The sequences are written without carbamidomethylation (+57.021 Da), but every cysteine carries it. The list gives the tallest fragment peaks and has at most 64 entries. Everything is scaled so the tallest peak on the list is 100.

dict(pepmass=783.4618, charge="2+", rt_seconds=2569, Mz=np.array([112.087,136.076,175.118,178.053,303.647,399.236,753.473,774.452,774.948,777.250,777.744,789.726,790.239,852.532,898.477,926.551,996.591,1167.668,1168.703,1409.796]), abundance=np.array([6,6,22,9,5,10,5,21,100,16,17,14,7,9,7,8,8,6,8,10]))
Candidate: RIEQILVSGPLGAGR - very strong, 99%
PTMs: none; Bonds covered: 7 of 14; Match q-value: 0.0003; Order taken from the database: I2-E3, Q4-I5, S8-G9, P10-G14
Fragment matches: 112.087: immonium R-NH3, 175.118: y1, 399.236: b3, 753.473: b6, 774.452: parent-H2O^2, 774.948: parent-NH3^2, 852.532: b7, 926.551: y10, 996.591: b9, 1167.668: y12, 1409.796: y14

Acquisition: Sample origin: Amycolatopsis mediterranei S699. The proteins had been digested by trypsin. Source instrument: Q Exactive.